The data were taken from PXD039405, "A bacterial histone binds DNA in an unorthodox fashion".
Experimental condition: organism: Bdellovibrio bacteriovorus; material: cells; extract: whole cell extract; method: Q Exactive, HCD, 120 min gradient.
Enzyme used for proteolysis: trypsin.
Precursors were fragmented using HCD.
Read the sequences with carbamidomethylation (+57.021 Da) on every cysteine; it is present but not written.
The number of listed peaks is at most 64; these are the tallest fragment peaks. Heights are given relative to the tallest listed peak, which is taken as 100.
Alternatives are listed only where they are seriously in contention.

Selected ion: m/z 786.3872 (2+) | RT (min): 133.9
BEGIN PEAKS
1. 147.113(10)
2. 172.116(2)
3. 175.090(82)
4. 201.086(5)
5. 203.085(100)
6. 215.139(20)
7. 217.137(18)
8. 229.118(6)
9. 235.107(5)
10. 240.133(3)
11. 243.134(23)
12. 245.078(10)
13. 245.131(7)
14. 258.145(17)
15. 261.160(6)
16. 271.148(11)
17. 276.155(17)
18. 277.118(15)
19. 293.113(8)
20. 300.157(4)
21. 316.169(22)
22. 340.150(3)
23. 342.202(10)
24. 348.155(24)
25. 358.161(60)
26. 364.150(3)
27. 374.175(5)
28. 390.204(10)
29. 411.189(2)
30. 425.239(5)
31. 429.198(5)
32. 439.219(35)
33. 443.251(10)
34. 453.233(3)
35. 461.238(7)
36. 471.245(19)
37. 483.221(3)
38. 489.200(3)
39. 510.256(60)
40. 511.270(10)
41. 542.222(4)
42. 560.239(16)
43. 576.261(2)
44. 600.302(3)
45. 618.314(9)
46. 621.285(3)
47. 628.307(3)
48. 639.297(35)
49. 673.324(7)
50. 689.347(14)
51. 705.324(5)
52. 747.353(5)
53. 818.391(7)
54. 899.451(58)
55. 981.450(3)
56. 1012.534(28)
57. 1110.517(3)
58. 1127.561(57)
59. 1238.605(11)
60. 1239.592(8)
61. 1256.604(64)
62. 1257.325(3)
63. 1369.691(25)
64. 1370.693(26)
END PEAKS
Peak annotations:
147.113 y1 +K
276.155 y2 +E
439.219 y3 +Y
510.256 y4 +A
639.297 y5 +E
899.451 y7 +IF
1012.534 y8 +L
1127.561 y9 +D
1256.604 y10 +E
1369.691 y11 +I
203.085 b2 +AM
316.169 b3 +I
560.239 b5 +ED
673.324 b6 +L
258.145 y2-H2O
621.285 y5-H2O
1238.605 y10-H2O
175.090 a2
201.086 EA internal
215.139 IE-CO internal
217.137 MI-CO internal
229.118 DL internal
235.107 AY internal
243.134 IE internal
245.078 ED internal
245.131 MI internal
261.160 IF internal
277.118 FE internal
293.113 YE internal
340.150 IED-H2O internal
342.202 DLI internal
348.155 FEA internal
358.161 IED internal
364.150 EAY internal
374.175 MIE internal
390.204 IFE internal
461.238 IFEA internal
471.245 IEDL internal
489.200 MIED internal
1370.693 y11 isotope
Putative IDs:
  AMIEDLIFEAYEK, secure, 99%
PTMs: none
Chemical formula: C72H110N14O23S
Error: +0.6 ppm
Explained intensity: 88%
Protein: Putative septation protein SpoVG (spoVG, Q6MJH6)
Residues: 69-81
Species: Bdellovibrio bacteriovorus
Neutral mass: 1570.760 Da
Residues whose order the peaks leave open: A1-M2, I7-F8